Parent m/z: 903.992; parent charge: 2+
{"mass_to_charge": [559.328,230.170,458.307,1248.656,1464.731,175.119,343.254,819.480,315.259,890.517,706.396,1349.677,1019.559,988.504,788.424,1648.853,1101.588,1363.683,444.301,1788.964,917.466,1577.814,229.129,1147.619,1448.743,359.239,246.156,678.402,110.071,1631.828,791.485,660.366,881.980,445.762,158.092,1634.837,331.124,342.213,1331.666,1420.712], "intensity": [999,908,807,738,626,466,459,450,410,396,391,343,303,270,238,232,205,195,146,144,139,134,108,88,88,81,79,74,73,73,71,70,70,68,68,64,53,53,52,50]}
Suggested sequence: [+229.1629]-ITDFLAEQSDVIAR
ID confidence: 99%
Mods: a TMT 6/10/11-plex tag on the N-terminus
Formula: C77[13C]4H132N19[15N]O26
Matched intensity: 91%
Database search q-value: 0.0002
Precursor neutral mass: 1805.969 Da
Peak assignments: y1-NH3 at 158.092 | y1 at 175.119 | y2-NH3 at 229.129 | tag ion at 230.170 | y2 at 246.156 | a1 at 315.259 | internal QSD at 331.124 | y3-NH3 at 342.213 | b1 at 343.254 | y3 at 359.239 | b2 at 444.301 | y4 at 458.307 | b3 at 559.328 | y6 at 660.366 | a4 at 678.402 | b4 at 706.396 | y7 at 788.424 | a5 at 791.485 | b5 at 819.480 | b6 at 890.517 | y8 at 917.466 | y9 at 988.504 | b7 at 1019.559 | y10 at 1101.588 | b8 at 1147.619 | y11 at 1248.656 | b10-H2O at 1331.666 | b10 at 1349.677 | y12 at 1363.683 | b11 at 1448.743 | y13 at 1464.731

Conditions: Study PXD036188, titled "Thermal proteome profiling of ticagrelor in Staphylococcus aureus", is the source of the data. This one is from Staphylococcus aureus. Proteins were proteolysed with trypsin. Instrument for these spectra: Q Exactive.